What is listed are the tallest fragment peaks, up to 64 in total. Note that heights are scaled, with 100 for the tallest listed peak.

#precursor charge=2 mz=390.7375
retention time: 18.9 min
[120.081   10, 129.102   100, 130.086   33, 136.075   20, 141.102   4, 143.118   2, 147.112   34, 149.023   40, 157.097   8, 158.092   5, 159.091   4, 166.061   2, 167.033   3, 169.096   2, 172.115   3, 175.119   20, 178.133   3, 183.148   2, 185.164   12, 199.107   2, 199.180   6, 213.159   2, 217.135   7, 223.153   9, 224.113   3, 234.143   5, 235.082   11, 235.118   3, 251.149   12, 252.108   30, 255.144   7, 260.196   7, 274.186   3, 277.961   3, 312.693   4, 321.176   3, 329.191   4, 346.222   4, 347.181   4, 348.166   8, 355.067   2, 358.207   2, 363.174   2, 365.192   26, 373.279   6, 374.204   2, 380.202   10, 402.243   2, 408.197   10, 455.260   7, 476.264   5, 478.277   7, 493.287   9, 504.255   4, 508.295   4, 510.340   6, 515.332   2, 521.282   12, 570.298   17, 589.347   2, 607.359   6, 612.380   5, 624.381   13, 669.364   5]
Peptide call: GVNHLLK
How sure: very strong
Calculated monoisotopic mass: 779.4654 Da; Precursor mass error: -6.3 ppm; Share of listed intensity explained: 58%; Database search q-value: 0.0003; Protein match: DNA primase small subunit (Prim1, P20664)
Peak annotations:
* 129.102 = a2+
* 130.086 = y1-NH3+
* 147.112 = y1+
* 157.097 = b2+
* 223.153 = internal HL-CO
* 224.113 = internal NH-CO
* 251.149 = internal HL
* 252.108 = internal NH
* 260.196 = y2+
* 312.693 = y5++
* 365.192 = internal NHL
* 373.279 = y3+
* 380.202 = a4+
* 408.197 = b4+
* 478.277 = internal NHLL
* 493.287 = a5+
* 504.255 = b5-NH3+
* 510.340 = y4+
* 521.282 = b5+
* 607.359 = y5-NH3+
* 624.381 = y5+

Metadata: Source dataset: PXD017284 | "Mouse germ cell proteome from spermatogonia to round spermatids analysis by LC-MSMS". Sample source (organism): Mus musculus. Digest: trypsin. Measured on Q Exactive HF (HCD).